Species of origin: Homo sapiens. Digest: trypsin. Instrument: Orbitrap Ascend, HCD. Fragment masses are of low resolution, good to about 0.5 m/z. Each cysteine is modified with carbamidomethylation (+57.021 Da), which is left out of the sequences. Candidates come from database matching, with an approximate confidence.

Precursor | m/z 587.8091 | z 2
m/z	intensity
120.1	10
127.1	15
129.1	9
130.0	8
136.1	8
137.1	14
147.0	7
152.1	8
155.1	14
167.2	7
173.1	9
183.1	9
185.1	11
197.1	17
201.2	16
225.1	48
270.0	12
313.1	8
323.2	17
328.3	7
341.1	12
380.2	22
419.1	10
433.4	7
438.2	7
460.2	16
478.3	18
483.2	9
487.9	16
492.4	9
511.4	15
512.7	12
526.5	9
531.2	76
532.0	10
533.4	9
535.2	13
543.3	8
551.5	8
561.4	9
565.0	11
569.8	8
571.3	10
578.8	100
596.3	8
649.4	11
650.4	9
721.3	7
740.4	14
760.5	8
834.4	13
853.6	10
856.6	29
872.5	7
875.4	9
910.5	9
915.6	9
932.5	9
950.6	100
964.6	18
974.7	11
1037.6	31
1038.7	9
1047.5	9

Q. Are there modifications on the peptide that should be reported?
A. The answer is yes: a heavy SILAC label on K11.

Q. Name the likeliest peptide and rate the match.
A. HSPLTQMGPAK[+8.0142] [high]

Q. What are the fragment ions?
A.
y9: 950.6
precursor-H2O++: 578.8
b2: 225.1
y10: 1037.6
y4: 380.2
y3: 323.2
a2: 197.1
y5: 511.4
y1-H2O: 137.1
y7: 740.4
y1: 155.1
b8-H2O: 834.4
y8: 853.6
b9-NH3: 932.5
y10 iso1: 1038.7

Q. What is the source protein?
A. Small ribosomal subunit protein bS1m (MRPS28, Q9Y2Q9), residues 86 to 96.

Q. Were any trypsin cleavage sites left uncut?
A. No missed sites.